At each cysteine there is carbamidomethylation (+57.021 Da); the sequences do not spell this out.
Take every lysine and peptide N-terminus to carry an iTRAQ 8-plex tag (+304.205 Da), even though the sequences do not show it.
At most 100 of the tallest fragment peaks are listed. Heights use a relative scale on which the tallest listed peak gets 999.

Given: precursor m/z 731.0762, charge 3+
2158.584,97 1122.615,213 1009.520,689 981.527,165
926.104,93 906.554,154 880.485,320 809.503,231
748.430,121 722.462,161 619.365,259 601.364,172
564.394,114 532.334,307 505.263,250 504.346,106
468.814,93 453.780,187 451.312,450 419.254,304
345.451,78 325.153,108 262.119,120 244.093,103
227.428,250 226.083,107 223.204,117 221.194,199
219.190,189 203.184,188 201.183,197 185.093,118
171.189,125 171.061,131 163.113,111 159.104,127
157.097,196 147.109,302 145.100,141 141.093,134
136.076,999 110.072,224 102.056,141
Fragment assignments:
- y1, 451.312
- y2, 564.394
- y4, 722.462
- y5, 809.503
- y6, 906.554
- y6++, 453.780
- b1, 419.254
- b2, 532.334
- b3, 619.365
- b5, 880.485
- b6, 1009.520
- b7, 1122.615
- b3-H2O, 601.364
- b4-H2O, 748.430
- a2, 504.346
- a6, 981.527
- internal PS-CO, 157.097
- internal PS, 185.093
- internal NE-H2O, 226.083
- internal NE, 244.093
- internal FN, 262.119
- imm(E), 102.056
- imm(Y), 136.076
Top hit: NLSFNELYPSGTLK [99%]
Mods: only the fixed ones
Molecular formula: C86[13C]14H159N23[15N]2O29
Precursor error: -3.6 ppm

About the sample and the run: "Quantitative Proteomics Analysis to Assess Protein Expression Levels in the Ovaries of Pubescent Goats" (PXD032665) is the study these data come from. The origin of the sample is Capra hircus. Experimental condition: strain: Anhui white goat; material: ovary; itraq mix: prepubertal and pubertal ovaries. Digestion was done with trypsin. Instrument | Q Exactive HF.